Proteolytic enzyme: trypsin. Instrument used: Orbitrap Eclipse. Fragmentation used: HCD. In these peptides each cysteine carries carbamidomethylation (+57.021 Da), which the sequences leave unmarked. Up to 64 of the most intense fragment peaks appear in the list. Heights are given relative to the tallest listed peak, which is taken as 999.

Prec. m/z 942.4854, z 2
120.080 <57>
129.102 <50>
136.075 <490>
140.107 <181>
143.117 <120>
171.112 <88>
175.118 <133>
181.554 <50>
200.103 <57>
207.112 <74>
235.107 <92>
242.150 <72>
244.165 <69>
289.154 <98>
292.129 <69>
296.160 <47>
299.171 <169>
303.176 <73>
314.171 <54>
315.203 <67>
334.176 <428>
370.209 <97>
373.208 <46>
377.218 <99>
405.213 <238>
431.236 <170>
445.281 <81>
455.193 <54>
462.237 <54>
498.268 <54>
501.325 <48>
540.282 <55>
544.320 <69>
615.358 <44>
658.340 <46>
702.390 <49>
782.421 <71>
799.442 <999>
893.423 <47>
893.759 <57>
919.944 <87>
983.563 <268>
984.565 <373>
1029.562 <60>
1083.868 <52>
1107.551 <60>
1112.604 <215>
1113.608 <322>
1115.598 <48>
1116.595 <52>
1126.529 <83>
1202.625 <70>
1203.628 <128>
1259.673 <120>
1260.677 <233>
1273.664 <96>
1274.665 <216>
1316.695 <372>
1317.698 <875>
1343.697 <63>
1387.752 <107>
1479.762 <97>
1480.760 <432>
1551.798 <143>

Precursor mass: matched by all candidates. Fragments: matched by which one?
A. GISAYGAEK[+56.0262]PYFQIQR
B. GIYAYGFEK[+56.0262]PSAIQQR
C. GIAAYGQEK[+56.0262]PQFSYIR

B

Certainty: very likely, 90%
Annotated peaks:
m/z 175.118: y1
m/z 303.176: y2
m/z 431.236: y3
m/z 544.320: y4
m/z 615.358: y5
m/z 702.390: y6
m/z 799.442: y7
m/z 983.563: y8
m/z 1112.604: y9
m/z 1259.673: y10
m/z 1316.695: y11
m/z 1479.762: y12
m/z 171.112: b2
m/z 334.176: b3
m/z 405.213: b4
m/z 782.421: y7-NH3
m/z 143.117: a2
m/z 377.218: a4
m/z 207.112: internal-YA-CO
m/z 235.107: internal-YA
m/z 242.150: internal-IQ
m/z 292.129: internal-AYG
m/z 296.160: internal-EK[+56.0262]-H2O
m/z 314.171: internal-EK[+56.0262]
m/z 370.209: internal-IQQ
m/z 455.193: internal-YAYG
m/z 120.080: imm. F
m/z 136.075: imm. Y